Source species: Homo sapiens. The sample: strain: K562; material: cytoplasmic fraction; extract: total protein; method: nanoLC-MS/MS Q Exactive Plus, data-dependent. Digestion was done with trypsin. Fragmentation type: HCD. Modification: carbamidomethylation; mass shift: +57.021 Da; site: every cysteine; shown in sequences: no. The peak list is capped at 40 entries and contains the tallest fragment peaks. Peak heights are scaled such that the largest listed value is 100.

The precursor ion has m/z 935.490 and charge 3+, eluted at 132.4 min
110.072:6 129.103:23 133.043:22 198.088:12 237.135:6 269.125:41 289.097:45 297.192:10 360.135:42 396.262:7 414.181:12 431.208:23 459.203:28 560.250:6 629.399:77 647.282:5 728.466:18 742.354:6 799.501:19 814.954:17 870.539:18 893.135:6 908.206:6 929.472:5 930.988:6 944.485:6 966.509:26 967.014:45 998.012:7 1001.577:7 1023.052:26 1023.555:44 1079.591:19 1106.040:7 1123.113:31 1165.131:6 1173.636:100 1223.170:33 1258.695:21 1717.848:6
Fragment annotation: y6 = 629.399 | y7 +V = 728.466 | y8 +A = 799.501 | y9 +A = 870.539 | y10 +M = 1001.577 | y18^2 = 930.988 | y19^2 +A = 966.509 | y20^2 +L = 1023.052 | y21^2 +L = 1079.591 | y22^2 +S = 1123.113 | y23^2 +T = 1173.636 | y24^2 +V = 1223.170 | y25^2 +A = 1258.695 | b3 +AGC = 289.097 | b4 +A = 360.135 | b5 +V = 459.203 | b6 +T = 560.250 | b7 +S = 647.282 | b10 +LLA = 944.485 | y1-18 = 129.103 | y23-17^2 = 1165.131 | b8-18 = 742.354 | a5 = 431.208 | internal PAK = 297.192 | internal VPAK = 396.262 | imm(C(cam)) = 133.043 | y19^2 iso1 = 967.014 | y20^2 iso1 = 1023.555
Best hit: AGCAVTSLLASELTKDDAMAAVPAKVSK
Confidence in the match: 90%
Modifications: only the fixed ones
Intensity explained: 85%
Backbone bonds with an ion: 13 of 27
Measured neutral mass: 2803.448 Da
Residues whose order the peaks leave open: A1-C3, S11-A18, P23-K28